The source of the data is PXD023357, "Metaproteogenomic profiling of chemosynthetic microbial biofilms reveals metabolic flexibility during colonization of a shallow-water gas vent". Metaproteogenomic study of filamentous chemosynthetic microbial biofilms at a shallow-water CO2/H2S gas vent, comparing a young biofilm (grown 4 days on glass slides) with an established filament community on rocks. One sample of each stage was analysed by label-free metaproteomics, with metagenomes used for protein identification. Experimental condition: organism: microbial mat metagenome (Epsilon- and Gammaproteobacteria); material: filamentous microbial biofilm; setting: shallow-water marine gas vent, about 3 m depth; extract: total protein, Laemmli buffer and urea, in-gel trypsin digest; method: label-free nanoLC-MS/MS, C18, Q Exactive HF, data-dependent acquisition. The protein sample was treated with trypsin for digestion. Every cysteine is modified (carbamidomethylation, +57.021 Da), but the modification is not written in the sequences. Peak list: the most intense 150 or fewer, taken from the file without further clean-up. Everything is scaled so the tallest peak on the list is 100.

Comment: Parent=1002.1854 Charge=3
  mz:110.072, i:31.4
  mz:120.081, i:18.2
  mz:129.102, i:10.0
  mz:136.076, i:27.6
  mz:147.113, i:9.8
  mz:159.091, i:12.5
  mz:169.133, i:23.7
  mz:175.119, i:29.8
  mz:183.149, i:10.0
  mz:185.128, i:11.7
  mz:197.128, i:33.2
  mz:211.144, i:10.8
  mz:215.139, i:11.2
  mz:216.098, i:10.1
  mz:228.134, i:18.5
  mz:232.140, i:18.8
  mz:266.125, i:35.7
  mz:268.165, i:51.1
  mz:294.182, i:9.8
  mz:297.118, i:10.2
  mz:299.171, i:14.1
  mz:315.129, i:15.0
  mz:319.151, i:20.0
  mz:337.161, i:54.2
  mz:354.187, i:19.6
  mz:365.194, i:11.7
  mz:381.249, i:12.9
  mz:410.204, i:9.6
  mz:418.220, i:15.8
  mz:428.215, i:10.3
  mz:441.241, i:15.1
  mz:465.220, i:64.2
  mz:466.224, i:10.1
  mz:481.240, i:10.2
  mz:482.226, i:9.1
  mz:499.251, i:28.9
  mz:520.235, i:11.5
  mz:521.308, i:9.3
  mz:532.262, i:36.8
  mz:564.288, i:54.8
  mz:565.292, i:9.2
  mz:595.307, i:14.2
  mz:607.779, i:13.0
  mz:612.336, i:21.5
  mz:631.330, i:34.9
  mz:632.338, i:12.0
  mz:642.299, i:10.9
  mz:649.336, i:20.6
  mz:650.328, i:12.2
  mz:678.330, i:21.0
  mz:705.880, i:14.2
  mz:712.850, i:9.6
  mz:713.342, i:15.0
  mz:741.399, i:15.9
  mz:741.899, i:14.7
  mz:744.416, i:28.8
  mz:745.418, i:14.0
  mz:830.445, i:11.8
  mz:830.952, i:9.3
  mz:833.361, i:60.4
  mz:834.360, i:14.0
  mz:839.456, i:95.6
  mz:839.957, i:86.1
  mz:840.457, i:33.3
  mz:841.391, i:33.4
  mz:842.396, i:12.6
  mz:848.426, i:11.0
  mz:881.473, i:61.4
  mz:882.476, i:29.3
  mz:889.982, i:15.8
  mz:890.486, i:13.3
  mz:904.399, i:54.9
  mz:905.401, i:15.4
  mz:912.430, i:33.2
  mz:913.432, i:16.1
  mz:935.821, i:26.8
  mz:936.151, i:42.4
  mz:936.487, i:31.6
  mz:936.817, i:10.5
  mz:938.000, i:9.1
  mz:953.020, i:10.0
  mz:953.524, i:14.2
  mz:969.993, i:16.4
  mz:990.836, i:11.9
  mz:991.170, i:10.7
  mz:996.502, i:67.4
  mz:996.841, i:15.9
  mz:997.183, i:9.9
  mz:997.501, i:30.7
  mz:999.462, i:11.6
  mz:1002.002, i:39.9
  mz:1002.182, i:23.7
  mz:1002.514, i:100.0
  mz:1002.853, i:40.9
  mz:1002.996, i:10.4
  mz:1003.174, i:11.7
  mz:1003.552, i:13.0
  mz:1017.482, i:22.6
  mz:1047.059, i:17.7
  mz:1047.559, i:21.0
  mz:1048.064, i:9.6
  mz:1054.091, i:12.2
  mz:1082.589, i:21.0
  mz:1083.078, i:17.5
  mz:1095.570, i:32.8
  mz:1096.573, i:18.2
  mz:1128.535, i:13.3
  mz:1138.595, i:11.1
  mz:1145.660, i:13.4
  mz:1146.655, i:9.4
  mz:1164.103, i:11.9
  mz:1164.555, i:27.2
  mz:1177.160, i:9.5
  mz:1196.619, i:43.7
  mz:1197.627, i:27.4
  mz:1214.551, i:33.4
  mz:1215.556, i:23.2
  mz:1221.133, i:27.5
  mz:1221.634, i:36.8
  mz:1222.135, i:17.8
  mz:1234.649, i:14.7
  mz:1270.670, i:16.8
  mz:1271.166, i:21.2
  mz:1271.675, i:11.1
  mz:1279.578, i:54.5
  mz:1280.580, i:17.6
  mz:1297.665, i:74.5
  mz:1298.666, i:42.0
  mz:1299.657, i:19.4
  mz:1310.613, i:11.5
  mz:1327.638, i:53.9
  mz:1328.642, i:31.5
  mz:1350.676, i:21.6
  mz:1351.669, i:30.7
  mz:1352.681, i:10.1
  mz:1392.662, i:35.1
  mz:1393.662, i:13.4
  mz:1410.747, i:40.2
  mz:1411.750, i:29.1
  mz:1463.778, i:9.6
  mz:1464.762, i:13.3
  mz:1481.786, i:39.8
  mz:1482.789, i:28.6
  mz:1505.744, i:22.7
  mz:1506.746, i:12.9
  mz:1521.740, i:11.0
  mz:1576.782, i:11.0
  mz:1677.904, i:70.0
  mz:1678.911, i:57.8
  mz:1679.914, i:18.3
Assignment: AQHQVNYASTGGLPVALTTVDHLVNWGR
Chance of being right: 0.99
PTMs: none; Theoretical neutral mass: 3003.5315 Da; Precursor error: +1.0 ppm; Intensity explained: 69%; Precursor neutral mass: 3003.534 Da
Marked peaks:
839.456,y15²⁺
839.957,y15²⁺+i
1297.665,y11
1677.904,y15
996.502,y8
465.220,b4
881.473,y7
1678.911,y15+i
564.288,b5
337.161,b3
1327.638,b13
268.165,internal GLP
1196.619,y10
936.151,y26³⁺+i
1298.666,y11+i
1410.747,y12
1481.786,y13
532.262,y4
1221.634,y23²⁺+i
266.125,internal QH
631.330,y5
841.391,b7
1214.551,b12
840.457,y15²⁺+2i
197.128,internal PV
912.430,b8
1095.570,y9
936.487,y26³⁺+2i
1328.642,b13+i
110.072,immonium H
997.501,y8+i
175.119,y1
882.476,y7+i
1411.750,y12+i
744.416,y6
1482.789,y13+i
136.076,immonium Y
1221.133,y23²⁺
1197.627,y10+i
935.821,y26³⁺
1002.182,parent³⁺
169.133,internal PV-CO
1215.556,b12+i
1505.744,b15-H2O
1271.166,y24²⁺+i
678.330,b6
1047.559,y20²⁺+i
649.336,y11²⁺
319.151,b3-H2O
232.140,y2
228.134,internal QV
1679.914,y15+2i
1096.573,y9+i
1222.135,y23²⁺+2i
1047.059,y20²⁺
1270.670,y24²⁺
913.432,b8+i
741.399,y13²⁺
418.220,y3
441.241,y7²⁺
741.899,y13²⁺+i
953.524,y18²⁺+i
705.880,y12²⁺
745.418,y6+i
1464.762,y13-NH3
607.779,b12²⁺
381.249,internal LPVA
1506.746,b15-H2O+i
842.396,b7+i
159.091,immonium W
632.338,y5+i
1164.103,y22²⁺
830.445,y15-H2O²⁺
185.128,internal AL
365.194,internal HQV
999.462,b9
1310.613,b13-NH3
215.139,internal LT
1271.675,y24²⁺+2i
1576.782,b16-H2O
211.144,internal LP
936.817,y26³⁺+3i
216.098,internal TGG
466.224,b4+i
953.020,y18²⁺
183.149,internal LP-CO
712.850,b14²⁺
1463.778,y13-H2O
1048.064,y20²⁺+2i
830.952,y15-H2O²⁺+i
565.292,b5+i